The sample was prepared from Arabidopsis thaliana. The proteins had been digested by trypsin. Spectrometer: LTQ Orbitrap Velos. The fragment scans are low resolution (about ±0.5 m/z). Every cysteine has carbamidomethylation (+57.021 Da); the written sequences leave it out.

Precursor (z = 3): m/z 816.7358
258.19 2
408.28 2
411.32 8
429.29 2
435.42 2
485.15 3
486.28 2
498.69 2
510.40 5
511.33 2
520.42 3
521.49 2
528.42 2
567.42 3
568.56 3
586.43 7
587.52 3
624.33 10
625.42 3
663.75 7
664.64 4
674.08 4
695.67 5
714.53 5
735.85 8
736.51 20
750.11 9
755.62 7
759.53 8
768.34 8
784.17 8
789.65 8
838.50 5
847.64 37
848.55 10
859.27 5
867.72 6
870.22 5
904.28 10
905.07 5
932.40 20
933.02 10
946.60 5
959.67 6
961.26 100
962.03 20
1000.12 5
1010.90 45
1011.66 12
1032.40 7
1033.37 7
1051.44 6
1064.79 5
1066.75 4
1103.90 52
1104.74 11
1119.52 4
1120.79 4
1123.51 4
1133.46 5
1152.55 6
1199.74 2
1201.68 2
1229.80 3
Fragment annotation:
y18++ 961.26
y20++ 1103.90
y19++ 1010.90
y15++ 847.64
y17++ 932.40
y20+++ 736.51
b6-H2O 624.33
y16++ 904.28
y6 768.34
y11++ 663.75
b6-H2O 13C 625.42
b4 528.42
b3 429.29
Shortlist:
* [+42.0106]-SLWVGGIGPNVSKDDLEEEFSK	0.75